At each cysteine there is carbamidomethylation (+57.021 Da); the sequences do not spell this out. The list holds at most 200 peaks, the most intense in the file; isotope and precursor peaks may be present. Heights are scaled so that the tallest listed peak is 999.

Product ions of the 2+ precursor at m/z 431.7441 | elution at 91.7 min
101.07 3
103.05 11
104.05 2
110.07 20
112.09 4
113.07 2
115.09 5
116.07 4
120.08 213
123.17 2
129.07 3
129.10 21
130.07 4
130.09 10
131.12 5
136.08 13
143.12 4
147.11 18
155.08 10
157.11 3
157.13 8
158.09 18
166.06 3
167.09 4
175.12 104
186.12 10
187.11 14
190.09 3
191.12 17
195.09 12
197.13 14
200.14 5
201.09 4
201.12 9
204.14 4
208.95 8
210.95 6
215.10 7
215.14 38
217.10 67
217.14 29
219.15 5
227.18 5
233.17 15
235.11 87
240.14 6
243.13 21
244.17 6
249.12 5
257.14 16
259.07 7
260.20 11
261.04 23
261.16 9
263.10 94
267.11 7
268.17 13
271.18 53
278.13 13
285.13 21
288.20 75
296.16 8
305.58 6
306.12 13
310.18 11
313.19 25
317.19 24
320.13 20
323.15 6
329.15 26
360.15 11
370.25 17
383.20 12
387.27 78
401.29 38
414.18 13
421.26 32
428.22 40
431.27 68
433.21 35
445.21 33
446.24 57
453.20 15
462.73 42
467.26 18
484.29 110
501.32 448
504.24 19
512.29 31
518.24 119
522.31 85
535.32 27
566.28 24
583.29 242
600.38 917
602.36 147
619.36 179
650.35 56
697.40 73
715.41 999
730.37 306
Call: FDVNVLR
P(correct): 0.99
PTMs: none
Formula: C39H63N11O11
Intensity explained: 60%
Backbone bonds with an ion: 6 of 6
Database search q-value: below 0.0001
Order not fixed by the main ion series: none
Ion assignments:
m/z 715.41: y6
m/z 600.38: y5
m/z 501.32: y4
m/z 120.08: immonium F
m/z 484.29: y4-NH3
m/z 175.12: y1
m/z 263.10: b2
m/z 235.11: a2
m/z 387.27: y3
m/z 288.20: y2
m/z 697.40: y6-H2O
m/z 271.18: y2-NH3
m/z 428.22: internal DVNV
m/z 329.15: internal DVN
m/z 313.19: internal VNV
m/z 158.09: y1-NH3
m/z 370.25: y3-NH3
m/z 187.11: internal DV-CO
m/z 215.10: internal DV
m/z 112.09: immonium R-NH3
m/z 157.11: y1-H2O

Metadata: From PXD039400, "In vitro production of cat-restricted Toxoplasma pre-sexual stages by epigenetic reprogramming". Species listed for the study: Homo sapiens and Toxoplasma gondii RH. The sample: strain: RH AP2XII-1 mAID / AP2XI-2 mAID; material: infected human foreskin fibroblast cells; genotype: AP2XII-1 and AP2XI-2 conditional double knockdown (auxin-inducible degron); treatment: indole-3-acetic acid (AP2 depletion); time: 48 h; medium: DMEM with 10% fetal bovine serum. Protease for the digest: trypsin. Note that the instrument was Q Exactive HF.